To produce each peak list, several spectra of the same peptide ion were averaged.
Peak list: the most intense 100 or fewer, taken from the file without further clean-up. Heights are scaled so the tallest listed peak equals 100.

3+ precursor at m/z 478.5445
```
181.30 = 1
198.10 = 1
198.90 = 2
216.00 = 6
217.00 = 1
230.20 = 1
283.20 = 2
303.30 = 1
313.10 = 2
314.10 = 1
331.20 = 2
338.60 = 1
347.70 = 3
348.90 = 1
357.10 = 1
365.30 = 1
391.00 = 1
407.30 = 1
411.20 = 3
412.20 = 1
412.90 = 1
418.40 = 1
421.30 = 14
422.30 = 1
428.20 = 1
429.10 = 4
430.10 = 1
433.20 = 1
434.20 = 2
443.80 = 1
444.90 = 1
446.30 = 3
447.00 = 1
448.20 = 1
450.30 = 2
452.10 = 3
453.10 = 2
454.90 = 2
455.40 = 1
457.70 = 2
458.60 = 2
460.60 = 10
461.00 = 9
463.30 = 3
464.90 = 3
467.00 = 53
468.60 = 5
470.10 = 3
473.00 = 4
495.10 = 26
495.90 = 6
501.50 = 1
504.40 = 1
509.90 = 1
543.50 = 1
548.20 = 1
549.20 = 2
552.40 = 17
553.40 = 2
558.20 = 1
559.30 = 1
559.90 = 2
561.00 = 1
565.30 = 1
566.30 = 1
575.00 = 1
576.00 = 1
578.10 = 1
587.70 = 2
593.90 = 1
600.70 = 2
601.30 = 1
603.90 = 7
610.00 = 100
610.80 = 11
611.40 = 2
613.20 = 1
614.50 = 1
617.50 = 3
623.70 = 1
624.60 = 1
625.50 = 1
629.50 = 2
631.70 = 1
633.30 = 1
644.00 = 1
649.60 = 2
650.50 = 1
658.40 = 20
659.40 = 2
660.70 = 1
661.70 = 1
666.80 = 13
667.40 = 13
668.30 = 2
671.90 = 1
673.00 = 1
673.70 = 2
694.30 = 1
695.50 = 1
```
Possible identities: {"TNDDFFEMMKR": "99%"}
Molecular formula: C61H92N16O20S2
Theoretical neutral mass: 1432.6115 Da
Cleavages seen: 6 of 10
Order not shown by the fragments: E7-R11
Labelled peaks: 347.70 y5 2+ | 421.30 y6 2+ +F | 495.10 y7 2+ +F | 552.40 y8 2+ +D | 610.00 y9 2+ +D | 666.80 y10 2+ +N | 216.00 b2 +TN | 446.30 b4 +DD | 429.10 b4-NH3 | 430.10 b4-NH3 M+1

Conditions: The sample was sourced from Escherichia coli. Fragmentation by CID. Fragments were measured at unit resolution, so match them within 0.5 m/z.